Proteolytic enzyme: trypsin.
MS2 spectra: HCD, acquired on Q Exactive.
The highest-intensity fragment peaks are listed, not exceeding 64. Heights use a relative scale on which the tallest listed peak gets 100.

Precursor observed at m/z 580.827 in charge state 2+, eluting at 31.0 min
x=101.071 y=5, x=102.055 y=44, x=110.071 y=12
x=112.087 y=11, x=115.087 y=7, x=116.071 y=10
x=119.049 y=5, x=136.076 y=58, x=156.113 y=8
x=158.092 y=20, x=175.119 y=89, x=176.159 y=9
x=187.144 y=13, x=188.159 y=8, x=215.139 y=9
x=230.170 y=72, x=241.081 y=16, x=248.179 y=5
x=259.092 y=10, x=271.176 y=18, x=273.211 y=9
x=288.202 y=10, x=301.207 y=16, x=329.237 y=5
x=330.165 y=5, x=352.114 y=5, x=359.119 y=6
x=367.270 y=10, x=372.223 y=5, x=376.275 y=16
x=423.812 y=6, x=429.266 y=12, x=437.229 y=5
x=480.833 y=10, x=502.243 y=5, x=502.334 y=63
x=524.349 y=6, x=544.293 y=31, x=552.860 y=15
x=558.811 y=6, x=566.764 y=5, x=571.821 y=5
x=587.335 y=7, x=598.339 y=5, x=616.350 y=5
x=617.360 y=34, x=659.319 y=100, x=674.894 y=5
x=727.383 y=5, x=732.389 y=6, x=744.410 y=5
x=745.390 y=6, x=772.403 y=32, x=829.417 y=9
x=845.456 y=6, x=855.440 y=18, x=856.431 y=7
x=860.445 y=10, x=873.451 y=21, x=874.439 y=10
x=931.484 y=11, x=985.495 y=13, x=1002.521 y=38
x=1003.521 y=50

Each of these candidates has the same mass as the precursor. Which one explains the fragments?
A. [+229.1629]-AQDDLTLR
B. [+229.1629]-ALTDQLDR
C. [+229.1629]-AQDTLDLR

Answer: A

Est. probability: 0.99
Fragment annotation: y1 175.119, y2 288.202, y4 502.334, y5 617.360, y6 732.389, y7 860.445, b1 301.207, b2 429.266, b3 544.293, b4 659.319, b5 772.403, b6 873.451, y1-NH3 158.092, y2-NH3 271.176, y3-NH3 372.223, b6-H2O 855.440, b6-NH3 856.431, a1 273.211, a5 744.410, a6 845.456, p-H2O^2 571.821, internal LT-CO 187.144, internal LT 215.139, internal DLT 330.165, internal QDD 359.119, immonium Q 101.071, immonium R-NH3 112.087, cleaved tag 230.170